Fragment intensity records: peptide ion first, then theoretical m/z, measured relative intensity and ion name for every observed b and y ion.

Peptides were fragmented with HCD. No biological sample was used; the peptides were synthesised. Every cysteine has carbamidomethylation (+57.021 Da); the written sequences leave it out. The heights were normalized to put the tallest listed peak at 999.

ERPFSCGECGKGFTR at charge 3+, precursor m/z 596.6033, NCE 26
175.119 = 127 = y(1)
286.151 = 413 = b(2)
304.679 = 73 = y(5)²⁺
413.205 = 933 = y(7)²⁺
477.727 = 82 = y(8)²⁺
480.257 = 693 = y(4)
482.203 = 99 = b(8)²⁺
506.237 = 150 = y(9)²⁺
530.272 = 92 = b(4)
562.218 = 82 = b(9)²⁺
586.253 = 147 = y(10)²⁺
608.352 = 99 = y(5)
617.304 = 64 = b(5)
629.769 = 157 = y(11)²⁺
654.777 = 124 = b(11)²⁺
665.373 = 475 = y(6)
751.829 = 999 = y(13)²⁺
777.335 = 161 = b(6)
807.345 = 92 = b(14)²⁺
825.404 = 317 = y(7)
834.356 = 181 = b(7)
954.446 = 58 = y(8)
963.399 = 427 = b(8)
1011.468 = 76 = y(9)
1123.430 = 79 = b(9)
1180.451 = 98 = b(10)

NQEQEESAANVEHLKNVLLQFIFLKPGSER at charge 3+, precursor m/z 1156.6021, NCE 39
175.119 = 260 = y(1)
243.109 = 608 = b(2)
337.185 = 38 = y(6)²⁺
372.151 = 319 = b(3)
391.194 = 48 = y(3)
448.215 = 39 = y(4)
500.210 = 45 = b(4)
545.268 = 999 = y(5)
629.253 = 55 = b(5)
673.363 = 271 = y(6)
786.447 = 259 = y(7)
933.515 = 410 = y(8)
1046.599 = 210 = y(9)
1193.668 = 220 = y(10)
1321.726 = 185 = y(11)
1434.810 = 190 = y(12)
1547.894 = 135 = y(13)
1646.963 = 54 = y(14)
1761.006 = 59 = y(15)
1889.101 = 51 = y(16)

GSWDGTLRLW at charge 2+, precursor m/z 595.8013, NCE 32
145.061 = 54 = b(2)
205.097 = 161 = y(1)
318.181 = 82 = y(2)
331.140 = 23 = b(3)
446.167 = 39 = b(4)
474.282 = 182 = y(3)
523.775 = 38 = y(8)²⁺
587.366 = 228 = y(4)
688.414 = 177 = y(5)
745.436 = 999 = y(6)
860.462 = 997 = y(7)
873.421 = 151 = b(8)
986.505 = 71 = b(9)
1046.542 = 126 = y(8)

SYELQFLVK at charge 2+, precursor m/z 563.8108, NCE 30
147.113 = 217 = y(1)
246.181 = 148 = y(2)
251.103 = 451 = b(2)
374.242 = 57 = y(6)²⁺
380.145 = 151 = b(3)
506.334 = 152 = y(4)
634.392 = 156 = y(5)
747.476 = 458 = y(6)
876.519 = 999 = y(7)

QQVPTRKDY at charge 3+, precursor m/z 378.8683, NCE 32
182.081 = 161 = y(1)
213.105 = 25 = y(3)²⁺
257.124 = 19 = b(2)
291.156 = 36 = y(4)²⁺
297.108 = 45 = y(2)
341.680 = 40 = y(5)²⁺
356.193 = 28 = b(3)
390.206 = 999 = y(6)²⁺
419.748 = 31 = b(7)²⁺
425.203 = 42 = y(3)
439.740 = 67 = y(7)²⁺
477.262 = 247 = b(8)²⁺
581.304 = 117 = y(4)
682.352 = 424 = y(5)
779.405 = 436 = y(6)
878.473 = 17 = y(7)

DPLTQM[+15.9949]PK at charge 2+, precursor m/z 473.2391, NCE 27
147.113 = 14 = y(1)
213.087 = 323 = b(2)
244.166 = 131 = y(2)
310.657 = 5 = y(5)²⁺
326.171 = 202 = b(3)
367.199 = 56 = y(6)²⁺
391.201 = 122 = y(3)
415.726 = 421 = y(7)²⁺
427.219 = 86 = b(4)
519.260 = 275 = y(4)
555.277 = 15 = b(5)
620.307 = 999 = y(5)
702.313 = 34 = b(6)
733.391 = 500 = y(6)
830.444 = 13 = y(7)

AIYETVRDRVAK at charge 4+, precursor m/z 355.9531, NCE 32
147.113 = 174 = y(1)
185.128 = 52 = b(2)
218.150 = 65 = y(2)
237.163 = 21 = y(4)²⁺
317.218 = 23 = y(3)
412.895 = 21 = y(10)³⁺
422.262 = 45 = y(7)²⁺
472.785 = 555 = y(8)²⁺
537.307 = 999 = y(9)²⁺
588.346 = 69 = y(5)
618.838 = 256 = y(10)²⁺